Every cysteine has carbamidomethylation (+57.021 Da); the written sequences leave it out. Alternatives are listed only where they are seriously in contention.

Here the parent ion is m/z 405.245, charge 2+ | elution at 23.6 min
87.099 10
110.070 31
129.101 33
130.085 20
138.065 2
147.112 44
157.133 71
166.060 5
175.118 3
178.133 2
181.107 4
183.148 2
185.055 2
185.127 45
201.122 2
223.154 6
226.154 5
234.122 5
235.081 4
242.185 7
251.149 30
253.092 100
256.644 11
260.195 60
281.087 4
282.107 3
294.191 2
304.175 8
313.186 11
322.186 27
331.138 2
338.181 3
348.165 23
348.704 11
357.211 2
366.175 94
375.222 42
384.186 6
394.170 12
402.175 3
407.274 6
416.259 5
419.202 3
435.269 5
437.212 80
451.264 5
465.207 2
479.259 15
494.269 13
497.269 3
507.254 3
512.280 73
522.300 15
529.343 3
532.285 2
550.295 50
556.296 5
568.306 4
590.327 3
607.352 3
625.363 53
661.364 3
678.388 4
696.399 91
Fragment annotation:
- y1 +K, 147.112
- y2 +L, 260.195
- y3 +D, 375.222
- y4 +H, 512.280
- y4++, 256.644
- y5 +L, 625.363
- y5++, 313.186
- y6 +A, 696.399
- y6++, 348.704
- b2 +IA, 185.127
- b4 +LH, 435.269
- b5 +D, 550.295
- y1-H2O, 129.101
- y1-NH3, 130.085
- y2-H2O, 242.185
- y3-H2O, 357.211
- y4-H2O, 494.269
- y5-H2O, 607.352
- y6-H2O, 678.388
- b5-H2O, 532.285
- a2, 157.133
- a4, 407.274
- a5, 522.300
- internal LH-CO, 223.154
- internal LH, 251.149
- internal HD, 253.092
- internal ALH, 322.186
- internal LHD, 366.175
- internal ALHD, 437.212
- internal LHDL, 479.259
- imm(H), 110.070
ID: IALHDLK, confident
Mods: none
Formula: C37H64N10O10
Bond coverage: 6 of 6
Protein: Outer membrane efflux protein (Fjoh_1353, A5FK84)
Location: 225-231
Protein's organism: Flavobacterium johnsoniae
Measured neutral mass: 808.475 Da
Order not shown by the fragments: none

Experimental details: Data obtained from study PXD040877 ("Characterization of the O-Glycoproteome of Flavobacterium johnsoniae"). The sample under study is from Flavobacterium johnsoniae UW101. For digestion, trypsin was used. Instrument: Orbitrap Fusion Lumos.